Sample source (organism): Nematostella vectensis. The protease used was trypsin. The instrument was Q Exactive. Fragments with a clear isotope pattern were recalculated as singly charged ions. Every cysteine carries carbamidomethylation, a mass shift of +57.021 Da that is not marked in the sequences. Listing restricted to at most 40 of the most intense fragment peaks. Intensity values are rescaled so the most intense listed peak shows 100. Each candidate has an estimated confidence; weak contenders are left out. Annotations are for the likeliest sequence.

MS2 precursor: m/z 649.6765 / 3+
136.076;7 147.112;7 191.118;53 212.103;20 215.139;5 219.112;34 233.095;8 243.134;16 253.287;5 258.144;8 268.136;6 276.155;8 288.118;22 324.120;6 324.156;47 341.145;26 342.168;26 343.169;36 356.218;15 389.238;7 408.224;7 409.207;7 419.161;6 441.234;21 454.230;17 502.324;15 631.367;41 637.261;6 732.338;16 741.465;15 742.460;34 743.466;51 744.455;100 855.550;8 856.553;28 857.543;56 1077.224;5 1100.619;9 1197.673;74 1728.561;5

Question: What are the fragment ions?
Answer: y1 = 147.11, y2 = 276.16, y3 = 389.24, y4 = 502.32, y5 = 631.37, y6 = 744.46, y7 = 857.54, y9 = 1100.62, y10 = 1197.67, b2 = 219.11, b6 = 637.26, y2-H2O = 258.14, b7-H2O = 732.34, a2 = 191.12, internal PN = 212.10, internal EL-CO = 215.14, internal MT = 233.10, internal EL = 243.13, internal TAD = 288.12, internal PNE = 341.15, internal ELI = 356.22, internal MTAD = 419.16, internal LPNE = 454.23

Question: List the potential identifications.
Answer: AFMTADLPNELIELLEK [secure]